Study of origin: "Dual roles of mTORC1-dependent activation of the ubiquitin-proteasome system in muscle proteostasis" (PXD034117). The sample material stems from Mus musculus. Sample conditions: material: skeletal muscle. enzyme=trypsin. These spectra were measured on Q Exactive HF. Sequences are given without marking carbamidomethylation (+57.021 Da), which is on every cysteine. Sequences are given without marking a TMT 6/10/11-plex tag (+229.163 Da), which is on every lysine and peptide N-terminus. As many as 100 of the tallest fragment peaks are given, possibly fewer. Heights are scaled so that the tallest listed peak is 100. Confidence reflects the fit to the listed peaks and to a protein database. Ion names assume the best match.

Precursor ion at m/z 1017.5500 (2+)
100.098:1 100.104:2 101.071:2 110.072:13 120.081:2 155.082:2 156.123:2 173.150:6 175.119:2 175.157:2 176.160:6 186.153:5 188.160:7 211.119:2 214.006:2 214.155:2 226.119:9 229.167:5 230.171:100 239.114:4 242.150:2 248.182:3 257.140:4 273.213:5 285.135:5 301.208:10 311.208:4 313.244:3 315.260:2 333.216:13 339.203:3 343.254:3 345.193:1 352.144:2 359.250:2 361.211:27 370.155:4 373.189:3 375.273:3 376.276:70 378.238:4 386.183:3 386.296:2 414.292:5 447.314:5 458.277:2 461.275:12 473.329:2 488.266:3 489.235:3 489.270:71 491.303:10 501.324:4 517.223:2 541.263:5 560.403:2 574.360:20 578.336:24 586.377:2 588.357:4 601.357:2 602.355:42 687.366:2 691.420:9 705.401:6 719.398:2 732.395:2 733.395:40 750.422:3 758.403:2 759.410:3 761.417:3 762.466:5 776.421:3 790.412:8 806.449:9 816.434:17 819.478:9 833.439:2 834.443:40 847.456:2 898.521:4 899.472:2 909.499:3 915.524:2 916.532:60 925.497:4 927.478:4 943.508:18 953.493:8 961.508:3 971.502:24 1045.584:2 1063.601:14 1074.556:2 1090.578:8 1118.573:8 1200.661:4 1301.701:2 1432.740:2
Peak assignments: 101.07 (imm Q); 110.07 (imm H); 120.08 (imm F); 155.08 (internal PG); 211.12 (internal TH-CO); 214.16 (internal QI-CO); 226.12 (internal PGA); 230.17 (cleaved tag); 239.11 (internal TH); 242.15 (internal QI); 257.14 (internal HF-CO); 285.14 (internal HF); 333.22 (a1); 339.20 (internal PGAI); 352.14 (internal MTH-H2O); 359.25 (y1-NH3); 361.21 (b1); 370.16 (internal MTH); 373.19 (internal QIM); 376.28 (y1); 386.18 (internal THF); 461.28 (a2); 489.27 (b2); 491.30 (y2); 517.22 (internal MTHF); 541.26 (internal PGAISD); 574.36 (a3); 578.34 (y3); 602.36 (b3); 691.42 (y4); 705.40 (a4); 733.40 (b4); 806.45 (a5); 816.43 (b5-H2O); 819.48 (y6); 834.44 (b5); 898.52 (y7-H2O); 916.53 (y7); 943.51 (a6); 953.49 (b6-H2O); 971.50 (b6); 1045.58 (y8-H2O); 1063.60 (y8); 1090.58 (a7); 1118.57 (b7); 1200.66 (y9); 1301.70 (y10); 1432.74 (y11)
Peptide: MQIMTHFPGAISDK [confident]
Monoisotopic mass: 2033.0844 Da; Precursor error: +0.5 ppm; Share of listed intensity explained: 81%; Cleavages seen: 12 of 13; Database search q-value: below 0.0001; Protein: D-beta-hydroxybutyrate dehydrogenase, mitochondrial (Bdh1, Q80XN0); Protein positions: 326-339; Neutral mass: 2033.085 Da